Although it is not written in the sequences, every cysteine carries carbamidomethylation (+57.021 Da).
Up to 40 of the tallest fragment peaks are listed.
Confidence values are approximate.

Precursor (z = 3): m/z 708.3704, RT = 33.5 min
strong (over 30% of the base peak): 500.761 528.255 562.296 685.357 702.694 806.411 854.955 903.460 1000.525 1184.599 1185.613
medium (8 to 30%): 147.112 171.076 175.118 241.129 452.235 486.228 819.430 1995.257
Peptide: REEAPSLRP[Oxidation]APPPISGGGYR
Estimated probability: 35%
Measured neutral mass: 2122.089 Da
Peak labels:
m/z 562.30: b10^2+
m/z 702.69: p-NH3^3+
m/z 806.41: y8
m/z 903.46: y9
m/z 1000.53: y10
m/z 854.96: y17^2+
m/z 1184.60: y12
m/z 500.76: y10^2+
m/z 452.24: y9^2+
m/z 486.23: b4
m/z 819.43: y16^2+
m/z 175.12: y1

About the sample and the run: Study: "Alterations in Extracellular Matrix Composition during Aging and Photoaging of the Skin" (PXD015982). Material from Homo sapiens was analysed. Experimental condition: material: skin, inner arm (sun-protected). Digested with trypsin. Which instrument? LTQ Orbitrap Velos.